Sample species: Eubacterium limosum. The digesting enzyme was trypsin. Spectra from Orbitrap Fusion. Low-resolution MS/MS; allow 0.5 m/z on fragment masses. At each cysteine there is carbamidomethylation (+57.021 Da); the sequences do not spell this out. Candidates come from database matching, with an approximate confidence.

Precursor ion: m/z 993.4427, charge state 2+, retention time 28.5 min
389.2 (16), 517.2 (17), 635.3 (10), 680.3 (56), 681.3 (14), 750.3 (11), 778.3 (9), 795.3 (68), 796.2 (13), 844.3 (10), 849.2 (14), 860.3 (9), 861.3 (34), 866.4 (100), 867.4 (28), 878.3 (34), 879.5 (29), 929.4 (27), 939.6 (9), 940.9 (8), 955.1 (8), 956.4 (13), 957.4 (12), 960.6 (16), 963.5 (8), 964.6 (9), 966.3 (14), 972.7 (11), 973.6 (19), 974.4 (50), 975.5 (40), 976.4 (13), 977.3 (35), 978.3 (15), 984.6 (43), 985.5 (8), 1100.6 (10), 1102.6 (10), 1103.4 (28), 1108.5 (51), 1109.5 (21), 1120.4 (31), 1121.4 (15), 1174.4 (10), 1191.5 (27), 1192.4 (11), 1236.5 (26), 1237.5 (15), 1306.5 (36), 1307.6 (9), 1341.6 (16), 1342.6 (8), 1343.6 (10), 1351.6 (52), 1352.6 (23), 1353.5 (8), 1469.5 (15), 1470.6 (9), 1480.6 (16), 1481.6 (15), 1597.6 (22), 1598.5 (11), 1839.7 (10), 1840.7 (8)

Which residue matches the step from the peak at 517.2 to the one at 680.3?
Taking the difference yields 163.1, in agreement with tyrosine (Y), residue mass 163.1.

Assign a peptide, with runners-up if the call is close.
IDNYEDQIEADYQNQK, secure

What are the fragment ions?
389.2 (y3) | 517.2 (y4) | 680.3 (y5) | 795.3 (y6) | 866.4 (y7) | 1108.5 (y9) | 1236.5 (y10) | 1351.6 (y11) | 1480.6 (y12) | 879.5 (y14(2+)) | 635.3 (b5) | 750.3 (b6) | 878.3 (b7) | 1120.4 (b9) | 1191.5 (b10) | 1306.5 (b11) | 1469.5 (b12) | 1597.6 (b13) | 1839.7 (b15) | 778.3 (y6-NH3) | 849.2 (y7-NH3) | 860.3 (b7-H2O) | 861.3 (b7-NH3) | 1103.4 (b9-NH3) | 1174.4 (b10-NH3) | 963.5 (a8) | 984.6 (prec-H2O(2+)) | 681.3 (y5+i) | 796.2 (y6+i) | 867.4 (y7+i) | 1109.5 (y9+i) | 1121.4 (b9+i) | 1192.4 (b10+i) | 1237.5 (y10+i) | 1307.6 (b11+i) | 1352.6 (y11+i) | 1470.6 (b12+i) | 1481.6 (y12+i) | 1598.5 (b13+i) | 1840.7 (b15+i)

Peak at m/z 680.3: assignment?
m/z 680.3 corresponds to y5, i.e. the last 5 residues (YQNQK), charge 1+.

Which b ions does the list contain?
b5, b6, b7, b9, b10, b11, b12, b13 and b15.

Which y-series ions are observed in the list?
y3, y4, y5, y6, y7, y9, y10, y11, y12 and y14.